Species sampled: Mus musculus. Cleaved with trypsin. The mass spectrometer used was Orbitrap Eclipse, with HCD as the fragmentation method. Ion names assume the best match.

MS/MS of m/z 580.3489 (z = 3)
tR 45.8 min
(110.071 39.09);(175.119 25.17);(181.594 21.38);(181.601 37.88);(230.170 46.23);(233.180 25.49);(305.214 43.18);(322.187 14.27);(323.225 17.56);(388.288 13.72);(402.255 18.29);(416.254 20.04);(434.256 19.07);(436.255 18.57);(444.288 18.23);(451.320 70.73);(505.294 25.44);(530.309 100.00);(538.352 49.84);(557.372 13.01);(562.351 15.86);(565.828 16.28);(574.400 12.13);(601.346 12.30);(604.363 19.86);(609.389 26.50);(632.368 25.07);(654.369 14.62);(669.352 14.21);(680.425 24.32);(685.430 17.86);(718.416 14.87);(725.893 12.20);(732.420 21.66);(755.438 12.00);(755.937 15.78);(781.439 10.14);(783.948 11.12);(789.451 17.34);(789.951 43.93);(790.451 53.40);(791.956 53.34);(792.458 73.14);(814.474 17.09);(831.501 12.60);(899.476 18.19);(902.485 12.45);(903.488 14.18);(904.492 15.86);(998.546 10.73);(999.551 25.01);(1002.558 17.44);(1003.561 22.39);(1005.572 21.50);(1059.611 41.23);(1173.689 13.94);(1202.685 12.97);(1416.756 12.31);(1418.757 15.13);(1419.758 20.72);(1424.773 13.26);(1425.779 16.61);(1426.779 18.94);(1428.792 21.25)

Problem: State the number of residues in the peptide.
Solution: 10 amino acid residues.

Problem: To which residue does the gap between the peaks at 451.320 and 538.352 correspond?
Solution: Observed difference: 87.032. Matching residue: serine (S). Residue mass: 87.032.

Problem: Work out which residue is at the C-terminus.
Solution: Lysine, written K.

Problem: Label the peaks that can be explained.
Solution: 451.32 y1 +K[TMTpro] | 538.35 y2 +S | 609.39 y3 +A | 680.43 y4 +A | 574.40 b2 +[TMTpro]-RL | 831.50 b4 +QE | 416.25 b4²⁺ | 1059.61 b6 +LD | 530.31 b6²⁺ | 565.83 b7²⁺ +A | 601.35 b8²⁺ +A | 557.37 b2-NH3 | 685.43 b3-NH3 | 814.47 b4-NH3 | 305.21 tag ion

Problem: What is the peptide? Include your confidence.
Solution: [TMTpro]-RLQELDAASK[TMTpro] [firm]

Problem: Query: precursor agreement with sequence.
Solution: Calc. m/z 580.3484, error +0.8 ppm.

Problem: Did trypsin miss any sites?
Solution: 1 in total, after R1.